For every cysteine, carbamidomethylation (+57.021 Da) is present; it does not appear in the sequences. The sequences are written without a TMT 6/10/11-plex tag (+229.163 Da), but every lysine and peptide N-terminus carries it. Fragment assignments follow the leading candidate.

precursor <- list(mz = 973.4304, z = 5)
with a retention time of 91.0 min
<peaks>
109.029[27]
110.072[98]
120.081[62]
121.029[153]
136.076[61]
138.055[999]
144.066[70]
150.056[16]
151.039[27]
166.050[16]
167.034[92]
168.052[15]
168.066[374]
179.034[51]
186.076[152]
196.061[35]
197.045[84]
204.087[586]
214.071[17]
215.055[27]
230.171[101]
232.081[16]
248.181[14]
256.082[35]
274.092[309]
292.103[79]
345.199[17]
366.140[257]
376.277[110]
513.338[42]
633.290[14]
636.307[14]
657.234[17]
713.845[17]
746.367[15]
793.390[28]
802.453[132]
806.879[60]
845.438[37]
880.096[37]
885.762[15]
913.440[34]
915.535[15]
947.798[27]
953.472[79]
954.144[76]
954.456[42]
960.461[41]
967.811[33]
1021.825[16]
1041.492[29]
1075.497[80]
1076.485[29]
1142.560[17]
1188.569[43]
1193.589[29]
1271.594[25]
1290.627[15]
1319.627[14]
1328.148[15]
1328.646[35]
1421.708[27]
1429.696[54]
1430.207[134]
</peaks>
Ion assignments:
376.277: y(1)
513.338: y(2)
345.199: b(1)
633.290: b(3)
746.367: b(4)
845.438: b(5)
960.461: b(6)
1075.497: b(7)
1188.569: b(8)
1271.594: b(9)-18
138.055: ox HexNAc fragment
144.066: ox HexNAc fragment
168.066: ox HexNAc-2H2O
186.076: ox HexNAc-H2O
204.087: ox HexNAc
274.092: ox NeuAc-H2O
292.103: ox NeuAc
366.140: ox HexHexNAc
657.234: ox HexHexNAcNeuAc
885.762: Y0^3
953.472: Y1^3
1328.148: Y0^2
1429.696: Y1^2
110.072: imm(H)
120.081: imm(F)
136.076: imm(Y)
230.171: tag ion
1328.646: Y0^2+i
1430.207: Y1^2+i
Peptide: DQCIVDDITYNVNDTFHK carrying about 2206 Da of N-glycan of unsettled composition, taking the precursor as the M+2 isotope peak
Estimated confidence: 0.90

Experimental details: The biological source of the sample is Felis catus. The study looks for serum protein biomarkers of feline primary cardiomyopathy with congestive heart failure. Serum from cats with cardiomyopathy and congestive heart failure, cats with asymptomatic cardiomyopathy and healthy cats was compared by TMT-based quantitative proteomics. Each run is a TMT sixplex pool of five samples plus a pooled internal standard. Conditions of this sample: material: serum. Digestion protease: trypsin. Acquisition instrument: Q Exactive.